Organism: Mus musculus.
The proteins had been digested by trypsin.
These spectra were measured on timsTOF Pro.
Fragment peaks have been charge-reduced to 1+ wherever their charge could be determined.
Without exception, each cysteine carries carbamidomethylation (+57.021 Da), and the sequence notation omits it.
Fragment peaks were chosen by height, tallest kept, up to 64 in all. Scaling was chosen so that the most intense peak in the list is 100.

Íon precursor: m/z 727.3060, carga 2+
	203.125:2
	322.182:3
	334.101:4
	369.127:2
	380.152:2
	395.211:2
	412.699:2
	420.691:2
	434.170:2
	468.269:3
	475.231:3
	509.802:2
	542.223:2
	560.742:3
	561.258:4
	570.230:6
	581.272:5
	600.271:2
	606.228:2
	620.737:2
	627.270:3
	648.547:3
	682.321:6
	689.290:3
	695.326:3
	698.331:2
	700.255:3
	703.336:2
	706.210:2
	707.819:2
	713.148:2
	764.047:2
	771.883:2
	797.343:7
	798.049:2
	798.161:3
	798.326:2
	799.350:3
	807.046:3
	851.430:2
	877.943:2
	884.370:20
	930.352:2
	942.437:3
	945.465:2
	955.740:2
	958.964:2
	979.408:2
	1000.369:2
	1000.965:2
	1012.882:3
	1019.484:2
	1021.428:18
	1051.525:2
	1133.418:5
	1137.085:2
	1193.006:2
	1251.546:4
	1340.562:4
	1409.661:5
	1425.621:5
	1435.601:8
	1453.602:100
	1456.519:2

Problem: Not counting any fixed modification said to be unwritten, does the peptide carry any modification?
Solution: No modifications to list.

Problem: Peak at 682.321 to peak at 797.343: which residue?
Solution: That is a gap of 115.022, so it matches aspartate (D) (residue mass 115.027).

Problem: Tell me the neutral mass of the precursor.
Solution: Subtract 1.00728 from the m/z and multiply the result by 2: 1452.597 Da.

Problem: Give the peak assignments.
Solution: 322.182: y2 +FR | 581.272: y5 +SGD | 682.321: y6 +T | 797.343: y7 +D | 884.370: y8 +S | 1021.428: y9 +H | 560.742: y10^2 +V | 1251.546: y11 +M | 334.101: b3 +SDM | 570.230: b5 +VH | 434.170: y8-NH3^2 | 1453.602: precursor

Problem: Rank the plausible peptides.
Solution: SDMVHSDTSGDFR, probability 99%

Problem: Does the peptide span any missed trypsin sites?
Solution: The peptide contains none.

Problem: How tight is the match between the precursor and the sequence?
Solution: Referenced to the computed m/z of 727.3043, the error is +2.4 ppm.